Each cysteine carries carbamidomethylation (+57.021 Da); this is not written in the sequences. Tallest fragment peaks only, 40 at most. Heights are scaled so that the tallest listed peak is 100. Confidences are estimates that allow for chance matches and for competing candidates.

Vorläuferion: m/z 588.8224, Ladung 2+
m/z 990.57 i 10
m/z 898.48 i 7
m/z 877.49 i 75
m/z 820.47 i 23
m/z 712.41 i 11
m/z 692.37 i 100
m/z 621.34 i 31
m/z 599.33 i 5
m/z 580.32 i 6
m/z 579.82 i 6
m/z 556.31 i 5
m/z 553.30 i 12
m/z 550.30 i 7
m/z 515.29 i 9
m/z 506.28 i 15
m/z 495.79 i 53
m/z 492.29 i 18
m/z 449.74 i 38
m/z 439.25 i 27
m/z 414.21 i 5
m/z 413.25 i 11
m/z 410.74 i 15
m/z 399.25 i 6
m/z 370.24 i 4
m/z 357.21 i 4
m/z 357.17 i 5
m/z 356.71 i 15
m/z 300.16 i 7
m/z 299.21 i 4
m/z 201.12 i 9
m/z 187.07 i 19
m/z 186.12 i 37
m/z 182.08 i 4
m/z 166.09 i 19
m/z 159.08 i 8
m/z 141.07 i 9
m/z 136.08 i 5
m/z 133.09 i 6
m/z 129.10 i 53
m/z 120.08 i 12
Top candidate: ADLGKAARDIF, probability 99%
Formula: C52H85N15O16; Theoretical neutral mass: 1175.6299 Da; Mass error: +0.3 ppm; Share of listed intensity explained: 76%; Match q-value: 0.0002; Order not fixed by the main ion series: R8-D9
Explained peaks: 692.37 (y6) | 877.49 (y8) | 495.79 (y9++) | 449.74 (b9++) | 186.12 (internal GK) | 621.34 (y5) | 439.25 (y8++) | 820.47 (y7) | 166.09 (y1) | 187.07 (b2) | 410.74 (y7++) | 506.28 (b10++) | 120.08 (immonium F) | 553.30 (y10++) | 990.57 (y9) | 159.08 (a2) | 550.30 (y4) | 300.16 (b3) | 898.48 (b9) | 580.32 (p-H2O++ iso1) | 579.82 (p-H2O++) | 556.31 (b6) | 357.17 (b4) | 414.21 (internal AARD) | 370.24 (internal LGKA)

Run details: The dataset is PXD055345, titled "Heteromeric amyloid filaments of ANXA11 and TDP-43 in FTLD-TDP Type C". The analysed material came from Homo sapiens. Experimental condition: material: prefrontal cortex, sarkosyl-insoluble filament extract; clinical group: FTLD-TDP type C; extract: sarkosyl-insoluble, chymotrypsin digest; fraction: 3. Protease used: chymotrypsin. The instrument in this experiment was Q Exactive Plus; ions were fragmented by HCD.